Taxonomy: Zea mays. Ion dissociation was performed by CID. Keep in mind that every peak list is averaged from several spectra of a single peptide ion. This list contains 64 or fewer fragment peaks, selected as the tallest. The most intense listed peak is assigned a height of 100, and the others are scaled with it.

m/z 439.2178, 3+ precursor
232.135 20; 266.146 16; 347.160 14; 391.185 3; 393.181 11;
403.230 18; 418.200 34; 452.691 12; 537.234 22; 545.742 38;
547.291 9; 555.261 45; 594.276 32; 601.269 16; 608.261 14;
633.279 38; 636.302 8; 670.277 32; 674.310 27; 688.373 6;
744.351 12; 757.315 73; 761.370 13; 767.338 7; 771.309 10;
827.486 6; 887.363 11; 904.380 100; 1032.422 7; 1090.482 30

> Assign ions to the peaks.
y2 +GR (232.135) | y3 +D (347.160) | y4 +A (418.200) | y5 +H (555.261) | y6 +D (670.277) | y7 +S (757.315) | y8 +F (904.380) | y8^2 (452.691) | y10 +SV (1090.482) | y10^2 (545.742) | y11^2 +P (594.276) | b7 (761.370) | y5-H2O (537.234) | y8-NH3 (887.363) | b7-NH3 (744.351) | internal PSVFSD (633.279)

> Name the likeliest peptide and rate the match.
KPSVFSDHADGR
Probability correct: 99%